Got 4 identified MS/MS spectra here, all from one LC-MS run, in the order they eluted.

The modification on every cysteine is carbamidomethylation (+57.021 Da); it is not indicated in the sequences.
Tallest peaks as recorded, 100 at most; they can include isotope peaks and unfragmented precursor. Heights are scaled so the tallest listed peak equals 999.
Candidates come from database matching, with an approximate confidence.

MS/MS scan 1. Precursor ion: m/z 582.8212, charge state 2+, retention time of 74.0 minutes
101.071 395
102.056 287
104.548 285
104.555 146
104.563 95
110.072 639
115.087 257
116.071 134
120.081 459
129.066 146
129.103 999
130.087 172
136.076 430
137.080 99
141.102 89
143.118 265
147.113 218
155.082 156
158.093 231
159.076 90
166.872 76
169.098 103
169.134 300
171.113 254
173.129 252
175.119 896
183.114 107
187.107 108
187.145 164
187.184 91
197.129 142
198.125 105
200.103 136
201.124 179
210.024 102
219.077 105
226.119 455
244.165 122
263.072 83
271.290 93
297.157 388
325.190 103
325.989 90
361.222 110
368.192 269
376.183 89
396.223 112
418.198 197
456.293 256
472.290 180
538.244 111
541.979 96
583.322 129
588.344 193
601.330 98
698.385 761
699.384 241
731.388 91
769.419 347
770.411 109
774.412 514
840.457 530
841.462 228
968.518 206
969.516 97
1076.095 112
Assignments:
- 175.12: y1
- 472.29: y4
- 601.33: y5
- 698.39: y6
- 769.42: y7
- 840.46: y8
- 968.52: y9
- 197.13: b2
- 325.19: b3
- 396.22: b4
- 158.09: y1-NH3
- 169.13: a2
- 297.16: int(PQA)
- 368.19: int(PQAA)
- 101.07: immonium Q
- 102.06: immonium E
- 699.38: y6 M+1
- 841.46: y8 M+1
- 969.52: y9 M+1
Assignment: VPQAAPETPVR
Confidence in the match: secure, 99%
Mods: none; Formula: C51H85N15O16; Calculated monoisotopic mass: 1163.6299 Da; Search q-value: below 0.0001; Precursor neutral mass: 1163.628 Da

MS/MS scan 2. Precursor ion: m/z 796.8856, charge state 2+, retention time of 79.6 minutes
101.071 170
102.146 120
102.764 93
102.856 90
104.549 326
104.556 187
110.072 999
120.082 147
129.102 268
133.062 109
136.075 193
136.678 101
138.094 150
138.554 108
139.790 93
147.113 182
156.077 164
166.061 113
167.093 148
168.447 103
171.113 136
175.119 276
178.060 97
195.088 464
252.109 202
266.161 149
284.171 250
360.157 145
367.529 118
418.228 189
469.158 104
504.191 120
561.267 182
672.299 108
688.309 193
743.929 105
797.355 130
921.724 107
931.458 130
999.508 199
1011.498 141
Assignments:
- 147.11: y1
- 284.17: y2
- 195.09: b2
- 252.11: b3
- 504.19: b5
- 688.31: b7
- 129.10: y1-H2O
- 266.16: y2-H2O
- 167.09: a2
- 360.16: int(PFD)
- 110.07: immonium H
- 120.08: immonium F
- 136.08: immonium Y
Assignment: GHGHDLAPFDVYHK
Confidence in the match: probable, 90%
Mods: none; Formula: C73H101N21O20; Calculated monoisotopic mass: 1591.7532 Da; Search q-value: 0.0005; Precursor neutral mass: 1591.757 Da

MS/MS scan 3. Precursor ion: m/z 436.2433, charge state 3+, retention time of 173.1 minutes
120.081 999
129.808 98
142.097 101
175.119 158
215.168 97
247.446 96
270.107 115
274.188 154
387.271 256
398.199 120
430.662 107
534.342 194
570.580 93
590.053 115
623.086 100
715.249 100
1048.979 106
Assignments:
- 175.12: y1
- 274.19: y2
- 387.27: y3
- 534.34: y4
- 398.20: b4
- 270.11: int(PGD)
- 120.08: immonium F
Assignment: KPGDIDFFIVR
Confidence in the match: secure, 99%
Mods: none; Formula: C62H95N15O16; Calculated monoisotopic mass: 1305.7081 Da; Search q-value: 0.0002; Precursor neutral mass: 1305.708 Da

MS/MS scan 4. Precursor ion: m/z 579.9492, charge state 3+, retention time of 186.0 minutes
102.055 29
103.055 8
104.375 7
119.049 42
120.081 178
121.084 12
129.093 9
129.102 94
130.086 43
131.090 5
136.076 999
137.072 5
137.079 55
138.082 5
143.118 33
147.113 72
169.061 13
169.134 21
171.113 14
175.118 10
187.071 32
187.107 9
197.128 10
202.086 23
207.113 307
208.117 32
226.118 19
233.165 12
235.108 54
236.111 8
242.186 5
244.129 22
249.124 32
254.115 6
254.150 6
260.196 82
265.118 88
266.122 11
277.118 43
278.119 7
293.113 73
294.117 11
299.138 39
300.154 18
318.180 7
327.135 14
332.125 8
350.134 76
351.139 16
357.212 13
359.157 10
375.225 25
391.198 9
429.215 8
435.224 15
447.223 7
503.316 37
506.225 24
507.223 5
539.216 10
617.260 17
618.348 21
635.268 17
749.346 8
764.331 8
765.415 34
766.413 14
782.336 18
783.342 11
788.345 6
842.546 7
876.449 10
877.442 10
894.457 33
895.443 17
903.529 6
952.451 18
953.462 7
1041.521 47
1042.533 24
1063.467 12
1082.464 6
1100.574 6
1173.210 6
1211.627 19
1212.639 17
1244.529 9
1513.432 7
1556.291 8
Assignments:
- 147.11: y1
- 260.20: y2
- 375.23: y3
- 503.32: y4
- 618.35: y5
- 765.42: y6
- 894.46: y7
- 1041.52: y8
- 1211.63: y10
- 235.11: b2
- 129.10: y1-H2O
- 130.09: y1-NH3
- 242.19: y2-H2O
- 357.21: y3-H2O
- 876.45: y7-H2O
- 207.11: a2
- 143.12: int(GL-CO)
- 169.06: int(EG-H2O)
- 171.11: int(GL)
- 187.07: int(EG)
- 244.13: int(DK)
- 249.12: int(FE-CO)
- 265.12: int(YE-CO)
- 277.12: int(FE)
- 293.11: int(YE)
- 299.14: int(YY-CO)
- 300.15: int(EGL)
- 318.18: int(GLF)
- 327.14: int(YY)
- 332.13: int(YEG-H2O)
- 350.13: int(YEG)
- 359.16: int(DKD)
- 391.20: int(FDK)
- 447.22: int(EGLF)
- 506.23: int(FDKD)
- 539.22: int(FEFD)
- 102.06: immonium E
- 120.08: immonium F
- 136.08: immonium Y
- 121.08: immonium F M+1
- 131.09: y1-NH3 M+1
- 137.08: immonium Y M+1
- 138.08: immonium Y M+2
- 208.12: a2 M+1
- 236.11: b2 M+1
- 266.12: int(YE-CO) M+1
- 278.12: int(FE) M+1
- 294.12: int(YE) M+1
- 351.14: int(YEG) M+1
- 766.41: y6 M+1
- 1042.53: y8 M+1
- 1212.64: y10 M+1
Assignment: AYYEGLFEFDKDLK
Confidence in the match: secure, 99%
Mods: none; Formula: C83H116N16O25; Calculated monoisotopic mass: 1736.8298 Da; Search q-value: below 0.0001; Precursor neutral mass: 1736.826 Da

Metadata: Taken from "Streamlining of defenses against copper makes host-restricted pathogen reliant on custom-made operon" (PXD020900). Sample organism: Bordetella bronchiseptica. The study examines how Bordetella species cope with copper excess. Bacteria grown in Stainer-Scholte medium with or without 2 mM CuSO4 were analysed by shotgun proteomics of soluble and insoluble fractions to find copper-induced proteins. French press lysis; ultracentrifugation into soluble and insoluble fractions; short SDS-PAGE stacking, one gel slice per sample, in-gel trypsin digestion; nanoLC C18 500 mm, 170 min gradient; Q Exactive HCD top-15 DDA. Sample details: material: cells; medium: Stainer-Scholte medium. Proteins were subjected to digestion with trypsin. The instrument was Q Exactive.